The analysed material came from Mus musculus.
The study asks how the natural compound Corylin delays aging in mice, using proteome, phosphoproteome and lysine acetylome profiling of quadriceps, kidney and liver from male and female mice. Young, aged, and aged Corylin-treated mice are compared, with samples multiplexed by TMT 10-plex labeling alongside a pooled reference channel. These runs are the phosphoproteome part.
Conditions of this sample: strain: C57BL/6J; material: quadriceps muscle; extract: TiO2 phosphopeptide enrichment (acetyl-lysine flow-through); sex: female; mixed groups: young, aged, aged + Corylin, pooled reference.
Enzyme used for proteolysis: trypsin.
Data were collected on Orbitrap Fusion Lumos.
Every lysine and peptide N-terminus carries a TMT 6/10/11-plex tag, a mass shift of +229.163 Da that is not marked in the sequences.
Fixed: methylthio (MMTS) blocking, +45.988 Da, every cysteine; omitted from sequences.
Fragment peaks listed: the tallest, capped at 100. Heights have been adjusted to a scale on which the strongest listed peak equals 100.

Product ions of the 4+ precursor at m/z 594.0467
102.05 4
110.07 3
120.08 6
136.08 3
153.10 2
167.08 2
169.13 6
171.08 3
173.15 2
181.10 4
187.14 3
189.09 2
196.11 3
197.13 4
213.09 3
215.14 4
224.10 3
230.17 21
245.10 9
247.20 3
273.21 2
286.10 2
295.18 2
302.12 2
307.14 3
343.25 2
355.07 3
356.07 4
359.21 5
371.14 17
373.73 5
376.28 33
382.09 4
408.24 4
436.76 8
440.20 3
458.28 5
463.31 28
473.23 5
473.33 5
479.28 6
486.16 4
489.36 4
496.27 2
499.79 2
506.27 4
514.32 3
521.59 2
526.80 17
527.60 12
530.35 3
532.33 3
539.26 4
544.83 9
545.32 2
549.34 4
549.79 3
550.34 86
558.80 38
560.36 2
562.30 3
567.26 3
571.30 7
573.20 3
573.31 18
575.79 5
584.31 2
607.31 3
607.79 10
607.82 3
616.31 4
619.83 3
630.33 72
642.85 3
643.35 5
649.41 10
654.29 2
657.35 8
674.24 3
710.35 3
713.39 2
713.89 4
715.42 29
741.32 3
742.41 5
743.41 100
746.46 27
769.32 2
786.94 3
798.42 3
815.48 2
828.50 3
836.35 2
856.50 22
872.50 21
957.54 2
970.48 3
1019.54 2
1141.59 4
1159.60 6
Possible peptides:
  EVDGLLTSDPM[+15.9949]GS[+79.9663]PVSSK (firm)
Chemical formula: C92[13C]8H168N21[15N]2O38PS; Calculated mass: 2372.1588 Da; Backbone bonds with an ion: 14 of 17; Protein match: Ataxin-2-like protein (Atxn2l, Q7TQH0); Protein positions: 585-602; Taxon: Mus musculus; Residues whose order the peaks leave open: S8-D9, P10-M11, G12-S13
Assigned peaks:
- 102.05: imm(E)
- 169.13: int PV-CO
- 171.08: int TS-H2O
- 187.14: int LT-CO
- 189.09: int TS
- 197.13: int PV
- 213.09: int DP
- 215.14: int LT
- 230.17: tag ion
- 245.10: int PM[+15.9949]
- 302.12: int PM[+15.9949]G
- 359.21: b1
- 373.73: y5++
- 376.28: y1
- 408.24: y6-H3PO4++
- 436.76: y7-H3PO4++
- 458.28: b2
- 463.31: y2
- 532.33: y3-H2O
- 545.32: a3
- 550.34: y3
- 558.80: y9-H3PO4++
- 573.31: b3
- 575.79: y9-CH4SO++
- 607.79: y9++
- 616.31: y10-H3PO4++
- 630.33: b4
- 649.41: y4
- 710.35: y12-H3PO4++
- 715.42: a5
- 743.41: b5
- 746.46: y5
- 815.48: y6-H3PO4
- 828.50: a6
- 856.50: b6
- 872.50: y7-H3PO4
- 957.54: b7
- 970.48: y7
- 1019.54: y8-H3PO4
- 1141.59: b9-H2O
- 1159.60: b9